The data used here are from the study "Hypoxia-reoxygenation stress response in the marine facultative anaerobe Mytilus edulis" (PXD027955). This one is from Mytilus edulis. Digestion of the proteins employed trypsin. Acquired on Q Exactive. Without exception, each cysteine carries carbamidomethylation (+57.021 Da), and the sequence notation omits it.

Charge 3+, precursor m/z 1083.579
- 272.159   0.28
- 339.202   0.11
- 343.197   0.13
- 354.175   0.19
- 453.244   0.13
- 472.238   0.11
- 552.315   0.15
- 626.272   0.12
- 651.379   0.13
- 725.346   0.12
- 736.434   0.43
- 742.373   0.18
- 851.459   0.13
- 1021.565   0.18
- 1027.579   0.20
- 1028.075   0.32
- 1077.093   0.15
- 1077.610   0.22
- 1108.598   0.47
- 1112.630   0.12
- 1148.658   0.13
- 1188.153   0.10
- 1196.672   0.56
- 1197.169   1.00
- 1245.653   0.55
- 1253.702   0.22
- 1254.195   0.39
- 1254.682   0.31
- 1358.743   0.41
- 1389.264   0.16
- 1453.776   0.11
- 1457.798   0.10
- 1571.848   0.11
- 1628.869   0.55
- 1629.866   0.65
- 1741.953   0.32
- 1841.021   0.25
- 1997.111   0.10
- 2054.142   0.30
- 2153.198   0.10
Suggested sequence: SALAEGNVN(deam)PAAVGGVVIGNVLHSAVDTIYIAR (probable) / SALAEGN(deam)VNPAAVGGVVIGNVLHSAVDTIYIAR (unlikely)
Localization is not certain.
Modified residues: deamidation on N9 | Elemental formula: C143H234N40O46 | Backbone bonds with an ion: 20 of 32 | Protein match: ACAA2 (MEDL_60211, A0A8S3UW29) | Location: 42-74 | Order not fixed by the main ion series: S1-L3, G6-V8, P10-A11, G15-V16, A25-V26, T28-R33
Ions assigned, taking the likeliest candidate: y6 (736.434); y7 (851.459); y9 (1021.565); y10 (1108.598); y11 (1245.653); y12 (1358.743); y13 (1457.798); y14 (1571.848); y15 (1628.869); y16 (1741.953); y17 (1841.021); y19 (1997.111); y20 (2054.142); y20++ (1027.579); y21 (2153.198); y21++ (1077.093); y22++ (1112.630); y24++ (1196.672); y29++ (1453.776); b3 (272.159); b4 (343.197); b5 (472.238); b8 (742.373); y24-NH3++ (1188.153); b7-NH3 (626.272); b8-NH3 (725.346); int(PAAV) (339.202); int(PAAVGG) (453.244); y20++ isotope (1028.075); y24++ isotope (1197.169); y15 isotope (1629.866)